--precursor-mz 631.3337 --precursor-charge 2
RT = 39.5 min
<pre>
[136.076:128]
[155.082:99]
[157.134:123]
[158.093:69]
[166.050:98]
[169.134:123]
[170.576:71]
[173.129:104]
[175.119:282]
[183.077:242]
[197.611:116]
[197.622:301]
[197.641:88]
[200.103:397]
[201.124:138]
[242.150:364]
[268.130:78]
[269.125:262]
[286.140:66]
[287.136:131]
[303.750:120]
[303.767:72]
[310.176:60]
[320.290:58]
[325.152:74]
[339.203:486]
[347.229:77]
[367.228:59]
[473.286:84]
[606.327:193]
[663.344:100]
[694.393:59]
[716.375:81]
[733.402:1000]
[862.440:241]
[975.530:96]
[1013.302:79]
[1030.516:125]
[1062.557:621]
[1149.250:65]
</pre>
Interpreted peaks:
- y1 +R, 175.119
- y5, 473.286
- y7 +PY, 733.402
- y8 +E, 862.440
- y9 +L, 975.530
- y10 +S, 1062.557
- b2 +AQ, 200.103
- b3 +S, 287.136
- y1-NH3, 158.093
- y7-NH3, 716.375
- b2-NH3, 183.077
- b3-H2O, 269.125
- int(SL-CO), 173.129
- int(SL), 201.124
- int(AGL), 242.150
- Y immonium, 136.076
Best match: AQSLEPYGAGLR (high)
Mods: none
Chemical formula: C55H88N16O18
Monoisotopic mass: 1260.6463 Da
Share of listed intensity explained: 60%
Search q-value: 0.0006
Taxon: Equus caballus
Precursor neutral mass: 1260.653 Da

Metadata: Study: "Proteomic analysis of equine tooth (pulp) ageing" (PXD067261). This one is from Equus caballus. Sample conditions: material: dental pulp of cheek tooth; extract: guanidine hydrochloride extract. Digestion was done with trypsin. The instrument used was Q Exactive HF.